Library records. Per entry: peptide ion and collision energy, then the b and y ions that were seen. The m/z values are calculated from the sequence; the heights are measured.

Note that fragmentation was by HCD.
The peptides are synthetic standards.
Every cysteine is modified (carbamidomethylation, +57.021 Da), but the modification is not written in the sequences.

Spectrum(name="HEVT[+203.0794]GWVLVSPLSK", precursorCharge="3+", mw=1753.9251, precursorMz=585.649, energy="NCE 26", peaks={147.113: (7, "y1"), 234.145: (8, "y2"), 267.109: (84, "b2"), 366.177: (40, "b3"), 372.237: (4, "y7^2"), 444.282: (51, "y4"), 531.314: (82, "y5"), 630.382: (69, "y6"), 743.466: (100, "y7"), 842.535: (42, "y8"), 1028.614: (12, "y9"), 1085.635: (28, "y10")})

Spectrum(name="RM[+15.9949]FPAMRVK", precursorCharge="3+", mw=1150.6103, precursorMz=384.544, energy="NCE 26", peaks={147.113: (14, "y1"), 152.576: (3, "b2^2"), 226.110: (6, "b3^2"), 246.181: (2, "y2"), 267.165: (4, "y4^2"), 274.636: (4, "b4^2"), 304.144: (39, "b2"), 351.210: (26, "y6^2"), 402.282: (11, "y3"), 424.744: (2, "y7^2"), 451.212: (100, "b3"), 453.725: (18, "b7^2"), 503.260: (6, "b8^2"), 533.323: (77, "y4"), 604.360: (68, "y5"), 701.413: (34, "y6"), 750.343: (1, "b6")})

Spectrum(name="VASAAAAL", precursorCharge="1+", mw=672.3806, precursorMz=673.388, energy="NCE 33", peaks={132.102: (3, "y1"), 171.113: (23, "b2"), 203.139: (15, "y2"), 258.145: (4, "b3"), 274.176: (9, "y3"), 329.182: (23, "b4"), 345.213: (7, "y4"), 400.219: (64, "b5"), 471.256: (100, "b6"), 503.282: (7, "y6"), 542.293: (39, "b7")})

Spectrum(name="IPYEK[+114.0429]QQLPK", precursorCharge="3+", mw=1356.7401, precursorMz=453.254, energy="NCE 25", peaks={147.113: (3, "y1"), 211.144: (4, "b2"), 244.166: (29, "y2"), 357.250: (7, "y3"), 373.198: (1, "b5^2"), 428.256: (2, "y6^2"), 437.227: (1, "b6^2"), 485.308: (6, "y4"), 501.256: (4, "b7^2"), 503.250: (2, "b4"), 557.798: (3, "b8^2"), 574.309: (13, "y8^2"), 613.367: (5, "y5"), 622.835: (100, "y9^2"), 855.505: (3, "y6"), 984.547: (4, "y7"), 1001.505: (7, "b7"), 1147.611: (1, "y8")})

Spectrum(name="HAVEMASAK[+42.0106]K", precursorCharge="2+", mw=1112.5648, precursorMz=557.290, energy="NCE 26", peaks={147.113: (14, "y1"), 209.103: (100, "b2"), 308.172: (22, "b3"), 317.218: (17, "y2"), 388.255: (6, "y3"), 437.214: (11, "b4"), 475.287: (11, "y4"), 484.237: (2, "b9^2"), 546.325: (12, "y5"), 568.255: (8, "b5"), 639.292: (8, "b6"), 677.365: (15, "y6"), 726.324: (5, "b7"), 797.361: (7, "b8"), 806.408: (36, "y7"), 905.476: (92, "y8"), 967.467: (14, "b9"), 976.513: (42, "y9")})